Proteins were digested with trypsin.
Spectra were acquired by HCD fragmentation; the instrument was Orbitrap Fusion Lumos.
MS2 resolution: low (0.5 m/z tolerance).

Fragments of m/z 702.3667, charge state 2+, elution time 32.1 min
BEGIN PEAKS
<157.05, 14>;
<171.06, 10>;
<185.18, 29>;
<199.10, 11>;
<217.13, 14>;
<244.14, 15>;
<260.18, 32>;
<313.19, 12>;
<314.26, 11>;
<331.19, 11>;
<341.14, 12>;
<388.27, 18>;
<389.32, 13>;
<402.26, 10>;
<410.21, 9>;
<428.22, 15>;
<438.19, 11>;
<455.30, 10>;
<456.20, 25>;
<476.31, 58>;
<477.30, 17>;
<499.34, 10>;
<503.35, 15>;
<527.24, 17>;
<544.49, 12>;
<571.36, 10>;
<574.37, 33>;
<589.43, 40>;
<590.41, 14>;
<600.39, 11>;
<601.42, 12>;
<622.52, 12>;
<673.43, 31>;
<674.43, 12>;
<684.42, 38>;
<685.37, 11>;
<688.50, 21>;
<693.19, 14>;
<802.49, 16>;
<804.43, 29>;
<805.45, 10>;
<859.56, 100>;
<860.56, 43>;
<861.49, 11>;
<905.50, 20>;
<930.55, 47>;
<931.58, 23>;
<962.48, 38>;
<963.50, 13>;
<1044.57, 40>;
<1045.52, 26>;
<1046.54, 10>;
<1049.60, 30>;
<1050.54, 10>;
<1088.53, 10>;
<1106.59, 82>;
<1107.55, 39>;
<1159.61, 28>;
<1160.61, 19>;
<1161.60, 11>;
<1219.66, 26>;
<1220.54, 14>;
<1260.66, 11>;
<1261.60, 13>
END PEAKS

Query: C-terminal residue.
R = arginine.

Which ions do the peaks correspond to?
185.18 (b2); 388.27 (y3); 499.34 (b6); 503.35 (y4); 574.37 (y5); 600.39 (b7); 673.43 (y6); 674.43 (y6 M+1); 802.49 (a9); 804.43 (y7); 805.45 (y7 M+1); 905.50 (y8); 962.48 (y9); 963.50 (y9 M+1); 1049.60 (y10); 1050.54 (y10 M+1); 1088.53 (y11-H2O); 1106.59 (y11); 1107.55 (y11 M+1); 1219.66 (y12); 1220.54 (y12 M+1)

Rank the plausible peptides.
IALGSGTMVADVNR, secure